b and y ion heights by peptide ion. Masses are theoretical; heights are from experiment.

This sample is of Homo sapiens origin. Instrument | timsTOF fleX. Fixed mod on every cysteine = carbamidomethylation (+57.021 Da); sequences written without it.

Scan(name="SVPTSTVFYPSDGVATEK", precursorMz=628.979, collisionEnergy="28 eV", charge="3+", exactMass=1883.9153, peakList=[(302.669, 463, "y6++"), (377.203, 317, "y3"), (448.240, 415, "y4"), (452.225, 650, "y9++"), (547.309, 374, "y5"), (604.330, 431, "y6"), (607.290, 634, "y11++"), (672.356, 333, "b7"), (719.357, 350, "y7"), (801.388, 521, "y15++"), (806.389, 342, "y8"), (819.425, 374, "b8"), (849.915, 634, "y16++"), (903.442, 1000, "y9"), (1066.505, 236, "y10"), (1213.573, 73, "y11")])

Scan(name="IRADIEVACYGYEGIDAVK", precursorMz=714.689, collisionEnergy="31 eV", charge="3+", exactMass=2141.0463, peakList=[(399.229, 1000, "b7++"), (456.257, 786, "b4"), (557.774, 500, "y10++"), (569.341, 265, "b5"), (602.351, 684, "y6"), (624.806, 663, "b11++"), (698.383, 582, "b6"), (731.393, 388, "y7"), (797.452, 755, "b7"), (799.369, 816, "b14++"), (868.489, 449, "b8"), (894.457, 479, "y8"), (951.478, 673, "y9"), (998.478, 337, "b18++"), (1114.542, 194, "y10"), (1191.583, 653, "b10")])

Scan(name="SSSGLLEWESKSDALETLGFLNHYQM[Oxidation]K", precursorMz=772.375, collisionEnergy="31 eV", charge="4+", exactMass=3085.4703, peakList=[(319.125, 326, "b4"), (585.270, 435, "y4"), (748.864, 1000, "y12++"), (795.886, 326, "b15++"), (805.406, 815, "y13++"), (836.372, 848, "y6"), (941.954, 717, "y16++"), (995.984, 533, "b19++"), (1076.490, 272, "b10"), (1096.524, 120, "y8")])

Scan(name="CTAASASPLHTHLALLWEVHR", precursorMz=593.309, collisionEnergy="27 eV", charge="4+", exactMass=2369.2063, peakList=[(333.123, 556, "b3"), (411.246, 1000, "y3"), (498.732, 525, "b10++"), (540.289, 495, "y4"), (568.832, 232, "y9++"), (617.785, 586, "b12++"), (637.362, 737, "y10++"), (674.327, 838, "b13++"), (687.886, 687, "y11++"), (709.846, 990, "b14++"), (726.368, 505, "y5"), (746.314, 404, "b8"), (766.388, 556, "b15++"), (822.930, 404, "b16++"), (839.452, 242, "y6"), (859.398, 344, "b9"), (861.484, 313, "y14++"), (905.000, 818, "y15++"), (940.518, 677, "y16++"), (952.536, 91, "y7"), (984.034, 596, "y17++"), (1023.573, 424, "y8"), (1234.563, 667, "b12")])

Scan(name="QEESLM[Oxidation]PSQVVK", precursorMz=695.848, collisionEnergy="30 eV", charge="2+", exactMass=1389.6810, peakList=[(473.308, 424, "y4"), (560.340, 1000, "y5"), (657.393, 803, "y6"), (734.303, 167, "b6"), (804.428, 697, "y7"), (917.512, 576, "y8"), (918.387, 303, "b8"), (1004.544, 742, "y9"), (1145.514, 136, "b10")])

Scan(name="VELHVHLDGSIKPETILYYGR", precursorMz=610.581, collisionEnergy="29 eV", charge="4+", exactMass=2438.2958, peakList=[(395.204, 971, "y3"), (558.267, 765, "y4"), (578.330, 392, "b5"), (671.351, 490, "y5"), (715.389, 490, "b6"), (784.435, 510, "y6"), (806.422, 196, "y14++"), (828.441, 1000, "b15++"), (885.483, 657, "y7"), (941.525, 431, "b17++"), (1111.578, 206, "y9")])

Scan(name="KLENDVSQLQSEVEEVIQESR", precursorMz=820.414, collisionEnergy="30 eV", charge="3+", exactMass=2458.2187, peakList=[(393.703, 723, "b7++"), (519.252, 410, "y4"), (621.820, 482, "b11++"), (632.336, 614, "y5"), (652.820, 771, "y11++"), (686.341, 735, "b12++"), (699.367, 650, "b6"), (731.405, 446, "y6"), (735.875, 1000, "b13++"), (800.397, 578, "b14++"), (860.447, 301, "y7"), (864.918, 843, "b15++"), (914.452, 458, "b16++"), (914.458, 385, "b8"), (1027.542, 253, "b9"), (1088.558, 506, "y9"), (1099.545, 795, "b19++"), (1217.601, 157, "y10")])

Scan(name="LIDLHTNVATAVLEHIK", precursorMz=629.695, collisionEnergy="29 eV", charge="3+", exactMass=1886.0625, peakList=[(342.202, 145, "b3"), (397.256, 303, "y3"), (404.222, 759, "b7++"), (453.756, 510, "b8++"), (455.771, 228, "y8++"), (489.274, 545, "b9++"), (526.298, 276, "y4"), (539.798, 421, "b10++"), (540.824, 710, "y10++"), (575.317, 497, "b11++"), (592.345, 648, "b5"), (624.851, 393, "b12++"), (639.382, 1000, "y5"), (681.393, 214, "b13++"), (693.393, 248, "b6"), (716.899, 469, "y13++"), (738.451, 435, "y6"), (773.441, 310, "y14++"), (807.436, 255, "b7"), (809.488, 414, "y7"), (814.444, 565, "b15++"), (830.954, 359, "y15++"), (870.986, 427, "b16++"), (887.497, 517, "y16++"), (906.504, 386, "b8"), (910.536, 779, "y8"), (977.541, 462, "b9"), (981.573, 421, "y9"), (1078.589, 62, "b10"), (1080.641, 503, "y10"), (1149.626, 200, "b11"), (1194.684, 83, "y11"), (1248.695, 255, "b12"), (1295.732, 76, "y12")])

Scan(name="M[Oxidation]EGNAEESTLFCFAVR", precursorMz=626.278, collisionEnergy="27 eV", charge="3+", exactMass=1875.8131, peakList=[(492.293, 646, "y4"), (648.229, 451, "b6"), (652.324, 134, "y5"), (777.272, 293, "b7"), (799.392, 1000, "y6"), (912.476, 390, "y7"), (965.352, 244, "b9"), (1100.556, 305, "y9")])

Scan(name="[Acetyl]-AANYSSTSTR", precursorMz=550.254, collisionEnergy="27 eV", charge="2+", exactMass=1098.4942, peakList=[(299.135, 392, "b3"), (363.199, 171, "y3"), (462.198, 63, "b4"), (464.246, 70, "y4"), (551.278, 544, "y5"), (638.310, 1000, "y6"), (801.374, 500, "y7"), (915.417, 601, "y8"), (986.454, 310, "y9")])

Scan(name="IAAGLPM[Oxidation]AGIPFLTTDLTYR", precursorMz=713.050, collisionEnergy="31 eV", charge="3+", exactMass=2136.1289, peakList=[(313.187, 617, "b4"), (426.271, 489, "b5"), (491.764, 654, "y8++"), (552.314, 384, "y4"), (613.824, 1000, "y10++"), (667.341, 361, "y5"), (670.359, 271, "b7"), (670.366, 406, "y11++"), (741.396, 451, "b8"), (768.389, 617, "y6"), (798.418, 436, "b9"), (856.440, 90, "y15++"), (869.436, 669, "y7"), (911.502, 684, "b10"), (982.520, 338, "y8"), (1008.555, 338, "b11"), (1155.623, 346, "b12"), (1226.642, 135, "y10")])

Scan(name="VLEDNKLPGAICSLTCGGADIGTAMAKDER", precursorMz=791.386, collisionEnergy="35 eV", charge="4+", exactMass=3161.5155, peakList=[(304.162, 536, "y2"), (410.703, 581, "y7++"), (457.229, 491, "b4"), (519.285, 89, "b10++"), (547.283, 455, "y4"), (575.827, 491, "b11++"), (618.321, 661, "y5"), (639.311, 714, "y12++"), (667.822, 696, "y13++"), (696.333, 1000, "y14++"), (699.358, 303, "b13++"), (699.367, 625, "b6"), (749.361, 509, "y6"), (776.348, 759, "y15++"), (806.424, 536, "b15++"), (812.451, 527, "b7"), (820.398, 303, "y7"), (826.872, 652, "y16++"), (883.414, 598, "y17++"), (886.440, 482, "b16++"), (909.504, 232, "b8"), (921.446, 794, "y8"), (926.930, 634, "y18++"), (966.525, 384, "b9"), (978.467, 625, "y9"), (1006.945, 777, "y19++"), (1037.563, 330, "b10"), (1127.517, 80, "y22++"), (1150.647, 366, "b11"), (1176.043, 152, "y23++"), (1310.677, 179, "b12")])

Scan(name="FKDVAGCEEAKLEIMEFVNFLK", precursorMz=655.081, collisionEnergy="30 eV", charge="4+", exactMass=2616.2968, peakList=[(389.681, 552, "b7++"), (391.198, 189, "b3"), (514.268, 385, "y8++"), (521.308, 623, "y4"), (561.303, 818, "b5"), (620.377, 182, "y5"), (674.832, 203, "b12++"), (739.353, 755, "b13++"), (767.445, 329, "y6"), (778.355, 343, "b7"), (795.895, 1000, "b14++"), (855.960, 420, "y14++"), (861.415, 287, "b15++"), (896.488, 315, "y7"), (907.398, 315, "b8"), (920.482, 343, "y15++"), (925.937, 77, "b16++"), (999.471, 531, "b17++")])